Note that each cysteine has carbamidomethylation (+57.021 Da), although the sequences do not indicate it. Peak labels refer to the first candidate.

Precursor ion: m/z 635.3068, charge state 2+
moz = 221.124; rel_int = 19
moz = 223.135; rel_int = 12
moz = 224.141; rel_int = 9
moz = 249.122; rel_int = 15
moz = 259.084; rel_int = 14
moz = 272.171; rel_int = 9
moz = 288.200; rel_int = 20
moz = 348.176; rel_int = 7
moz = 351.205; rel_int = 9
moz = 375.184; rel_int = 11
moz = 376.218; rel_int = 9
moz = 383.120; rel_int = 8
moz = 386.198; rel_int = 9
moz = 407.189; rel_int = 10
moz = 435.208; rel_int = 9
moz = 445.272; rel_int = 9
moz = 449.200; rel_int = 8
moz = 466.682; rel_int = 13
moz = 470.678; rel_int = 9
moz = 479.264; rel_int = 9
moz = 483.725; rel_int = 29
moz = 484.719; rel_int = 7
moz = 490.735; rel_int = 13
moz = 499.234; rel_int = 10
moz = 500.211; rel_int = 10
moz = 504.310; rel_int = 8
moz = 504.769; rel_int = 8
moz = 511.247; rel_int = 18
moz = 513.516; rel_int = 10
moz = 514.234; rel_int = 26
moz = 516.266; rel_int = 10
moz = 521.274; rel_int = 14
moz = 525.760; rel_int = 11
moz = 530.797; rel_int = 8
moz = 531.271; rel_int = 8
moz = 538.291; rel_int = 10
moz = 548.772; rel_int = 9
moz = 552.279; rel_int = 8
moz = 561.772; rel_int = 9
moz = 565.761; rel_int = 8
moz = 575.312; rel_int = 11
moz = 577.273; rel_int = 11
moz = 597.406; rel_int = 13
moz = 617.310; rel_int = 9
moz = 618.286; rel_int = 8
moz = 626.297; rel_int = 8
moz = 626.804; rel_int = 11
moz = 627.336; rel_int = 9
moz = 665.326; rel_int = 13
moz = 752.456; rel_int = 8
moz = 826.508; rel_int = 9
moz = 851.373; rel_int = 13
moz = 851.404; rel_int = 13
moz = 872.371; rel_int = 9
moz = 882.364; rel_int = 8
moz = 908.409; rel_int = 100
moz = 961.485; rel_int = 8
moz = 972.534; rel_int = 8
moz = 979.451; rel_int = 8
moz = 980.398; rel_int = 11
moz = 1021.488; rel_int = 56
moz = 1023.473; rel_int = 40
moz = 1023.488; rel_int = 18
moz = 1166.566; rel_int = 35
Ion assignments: 908.409 y8, 1021.488 y9, 288.200 y2, 221.124 a2, 511.247 y9 2+, 249.122 b2, 665.326 y5, 851.404 y7, 626.804 p-NH3 2+, 386.198 y3-NH3, 626.297 p-H2O 2+
Suggested sequence: TFLGGEDFDLR
Assignment confidence: high, 99%
Modifications: none
Molecular formula: C57H84N14O19
Error: -3.7 ppm
Explained intensity: 32%
Source protein: Chaperone protein DnaK (dnaK, P20442)
Neutral mass: 1268.599 Da
Peptide ends: one end was not made by the enzyme
Order not shown by the fragments: T1-F2, G5-E6, D7-D9, L10-R11

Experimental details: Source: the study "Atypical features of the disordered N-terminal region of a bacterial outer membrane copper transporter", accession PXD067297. Sample origin: Caulobacter vibrioides NA1000. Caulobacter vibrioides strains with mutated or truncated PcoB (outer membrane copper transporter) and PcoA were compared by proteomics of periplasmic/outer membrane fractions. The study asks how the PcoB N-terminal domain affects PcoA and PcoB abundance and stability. Sample conditions: strain: NA1000; medium: PYE. Protease for the digest: trypsin. The mass spectrometer used for acquisition was timsTOF Pro.